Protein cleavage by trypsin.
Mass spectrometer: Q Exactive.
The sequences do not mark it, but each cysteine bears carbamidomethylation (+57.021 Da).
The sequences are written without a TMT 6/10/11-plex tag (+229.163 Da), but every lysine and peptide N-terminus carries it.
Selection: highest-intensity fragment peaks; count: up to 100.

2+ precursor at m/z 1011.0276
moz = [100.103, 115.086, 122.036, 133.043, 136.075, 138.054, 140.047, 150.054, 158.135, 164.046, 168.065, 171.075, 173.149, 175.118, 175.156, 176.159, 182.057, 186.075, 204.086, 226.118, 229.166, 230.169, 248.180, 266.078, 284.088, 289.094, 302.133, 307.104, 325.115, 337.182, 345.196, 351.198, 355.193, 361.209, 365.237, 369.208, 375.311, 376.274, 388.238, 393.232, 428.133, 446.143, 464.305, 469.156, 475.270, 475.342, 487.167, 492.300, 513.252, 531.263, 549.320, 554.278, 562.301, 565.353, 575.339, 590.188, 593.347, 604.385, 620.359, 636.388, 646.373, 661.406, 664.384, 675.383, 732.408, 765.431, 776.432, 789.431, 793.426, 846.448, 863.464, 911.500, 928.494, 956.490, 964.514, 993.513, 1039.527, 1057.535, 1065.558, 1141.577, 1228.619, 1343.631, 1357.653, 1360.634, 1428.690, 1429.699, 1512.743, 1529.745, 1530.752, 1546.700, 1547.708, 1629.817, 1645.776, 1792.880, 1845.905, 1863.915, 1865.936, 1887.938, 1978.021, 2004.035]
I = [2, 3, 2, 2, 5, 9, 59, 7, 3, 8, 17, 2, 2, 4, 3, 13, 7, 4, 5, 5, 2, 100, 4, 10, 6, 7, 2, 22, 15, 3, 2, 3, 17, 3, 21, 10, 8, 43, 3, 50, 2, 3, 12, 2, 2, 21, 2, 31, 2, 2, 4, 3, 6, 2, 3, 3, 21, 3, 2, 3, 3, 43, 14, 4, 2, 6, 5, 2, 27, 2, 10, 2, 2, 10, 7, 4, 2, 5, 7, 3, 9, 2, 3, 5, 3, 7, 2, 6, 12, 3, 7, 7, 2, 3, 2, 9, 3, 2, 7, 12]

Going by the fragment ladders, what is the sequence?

From precursor m/z 1011.0276 and charge 2+, the neutral mass comes to 2020.041 Da.

In the y series, reading runs from the C-terminus and begins at water plus a proton (19.018):
y1 376.274: +357.256 = K(+229.16)
y2 475.342: +99.068 = V
y3 604.385: +129.043 = E
y4 661.406: +57.021 = G
y5 776.432: +115.026 = D
y6 863.464: +87.032 = S
y7 964.514: +101.050 = T
y8 1065.558: +101.044 = T
y9 1228.619: +163.061 = Y
y10 1357.653: +129.034 = E
y11 1428.690: +71.037 = A
y12 1529.745: +101.055 = T
MH+ minus the last y ion: 491.30 = a gap that fits V + Y, after taking off the terminal +229.16 (order open)

Stepping through the b ions from the N-terminus, beginning from a proton (1.007):
b1 393.232: +392.225 = Y with the terminal +229.16
b2 492.300: +99.068 = V
b3 593.347: +101.047 = T
b4 664.384: +71.037 = A
b5 793.426: +129.042 = E
b6 956.490: +163.064 = Y
b7 1057.535: +101.045 = T
b? 1360.634: +303.099 = a gap that this step does not resolve
b? 1546.700: +186.066 = a gap that fits W, or A + D, or E + G (order open)
b? 1645.776: +99.076 = V
From the last b ion up to MH+ less water: 357.26 = K(+229.16)

Peptide match YVTAEYTTSDGEVK; calc. mass 2020.041 Da.

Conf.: confident
Peak labels:
y(1): 376.274
y(2): 475.342
y(3): 604.385
y(4): 661.406
y(5): 776.432
y(6): 863.464
y(7): 964.514
y(8): 1065.558
y(9): 1228.619
y(10): 1357.653
y(11): 1428.690
y(12): 1529.745
b(1): 393.232
b(2): 492.300
b(3): 593.347
b(4): 664.384
b(5): 793.426
b(6): 956.490
b(7): 1057.535
b(10): 1360.634
b(12): 1546.700
b(13): 1645.776
b(3)-H2O: 575.339
b(4)-H2O: 646.373
b(7)-H2O: 1039.527
a(1): 365.237
a(2): 464.305
a(3): 565.353
a(4): 636.388
a(5): 765.431
a(6): 928.494
int. TAE: 302.133
immonium Y: 136.075
whole tag: 230.169